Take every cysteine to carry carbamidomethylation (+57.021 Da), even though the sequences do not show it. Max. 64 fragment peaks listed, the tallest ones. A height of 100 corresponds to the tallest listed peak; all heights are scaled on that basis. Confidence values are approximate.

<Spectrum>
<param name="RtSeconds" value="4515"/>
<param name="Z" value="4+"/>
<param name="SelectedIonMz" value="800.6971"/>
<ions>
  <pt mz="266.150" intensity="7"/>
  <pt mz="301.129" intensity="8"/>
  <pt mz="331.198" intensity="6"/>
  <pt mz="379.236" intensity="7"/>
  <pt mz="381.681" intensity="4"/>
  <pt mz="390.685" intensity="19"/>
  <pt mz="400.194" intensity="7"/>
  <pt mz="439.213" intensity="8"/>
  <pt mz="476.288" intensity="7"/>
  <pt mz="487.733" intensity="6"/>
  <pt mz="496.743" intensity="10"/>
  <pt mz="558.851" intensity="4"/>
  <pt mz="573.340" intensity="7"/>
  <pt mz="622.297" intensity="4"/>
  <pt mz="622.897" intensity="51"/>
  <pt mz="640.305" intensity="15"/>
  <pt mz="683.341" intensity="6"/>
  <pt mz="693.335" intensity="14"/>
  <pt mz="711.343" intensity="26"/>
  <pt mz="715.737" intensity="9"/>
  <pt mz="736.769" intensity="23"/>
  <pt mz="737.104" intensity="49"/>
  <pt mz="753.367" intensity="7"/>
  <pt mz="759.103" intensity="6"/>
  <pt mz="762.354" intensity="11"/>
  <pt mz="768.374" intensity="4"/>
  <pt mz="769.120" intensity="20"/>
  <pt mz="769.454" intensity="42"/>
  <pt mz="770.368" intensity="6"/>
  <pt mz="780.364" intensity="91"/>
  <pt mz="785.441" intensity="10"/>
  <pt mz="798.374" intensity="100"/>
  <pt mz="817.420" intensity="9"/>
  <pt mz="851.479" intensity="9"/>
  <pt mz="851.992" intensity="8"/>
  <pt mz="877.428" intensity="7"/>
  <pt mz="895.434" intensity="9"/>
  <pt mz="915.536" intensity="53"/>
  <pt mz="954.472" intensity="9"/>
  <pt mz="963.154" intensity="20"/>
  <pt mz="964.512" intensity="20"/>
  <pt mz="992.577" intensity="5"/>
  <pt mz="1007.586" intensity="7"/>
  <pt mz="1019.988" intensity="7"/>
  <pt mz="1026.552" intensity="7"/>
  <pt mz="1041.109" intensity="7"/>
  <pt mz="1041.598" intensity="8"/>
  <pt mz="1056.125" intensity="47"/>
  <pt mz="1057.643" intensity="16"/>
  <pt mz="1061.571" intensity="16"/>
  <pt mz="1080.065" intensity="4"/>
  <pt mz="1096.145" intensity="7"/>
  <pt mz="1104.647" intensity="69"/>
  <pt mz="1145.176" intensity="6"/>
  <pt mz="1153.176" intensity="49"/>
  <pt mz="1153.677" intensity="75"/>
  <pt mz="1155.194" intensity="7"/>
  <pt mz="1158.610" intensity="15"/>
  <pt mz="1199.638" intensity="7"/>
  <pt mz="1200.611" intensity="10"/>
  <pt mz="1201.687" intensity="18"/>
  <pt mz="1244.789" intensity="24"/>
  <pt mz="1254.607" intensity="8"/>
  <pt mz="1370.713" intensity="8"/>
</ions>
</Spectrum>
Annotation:
* 1244.79 = y(10)
* 622.90 = y(10)++
* 915.54 = y(15)++
* 1007.59 = y(17)++ +AL
* 1056.13 = y(18)++ +P
* 1104.65 = y(19)++ +P
* 736.77 = y(19)+++
* 1153.18 = y(20)++ +P
* 769.12 = y(20)+++
* 640.31 = b(7)
* 711.34 = b(8) +A
* 798.37 = b(9) +S
* 895.43 = b(10) +P
* 496.74 = b(11)++ +P
* 1370.71 = b(15)
* 1096.15 = y(19)-NH3++
* 622.30 = b(7)-H2O
* 693.34 = b(8)-H2O
* 780.36 = b(9)-H2O
* 390.69 = b(9)-H2O++
* 439.21 = b(10)-H2O++
* 487.73 = b(11)-H2O++
* 266.15 = int. PPA
* 379.24 = int. PPAL
* 476.29 = int. PPPAL
* 573.34 = int. PPPPAL
* 683.34 = int. PLYPDP
* 737.10 = y(19)+++ 13C
* 769.45 = y(20)+++ 13C
* 1153.68 = y(20)++ 13C
Candidates:
1. HGLTSGSASPPPPALPLYPDPVRLIRYSIK, good
Modified residues: none
Formula: C148H235N39O40
Precursor error: +1.2 ppm
From protein: Zinc finger protein 592 (ZNF592, Q92610)
Neutral mass: 3198.759 Da

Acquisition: Taxon: Homo sapiens. Sample conditions: strain: U2OS; treatment: hydroxyurea; time: 24 h; extract: His10-SUMO-2 conjugate purification (denaturing). Proteolytic enzyme: trypsin. Which fragmentation method? HCD.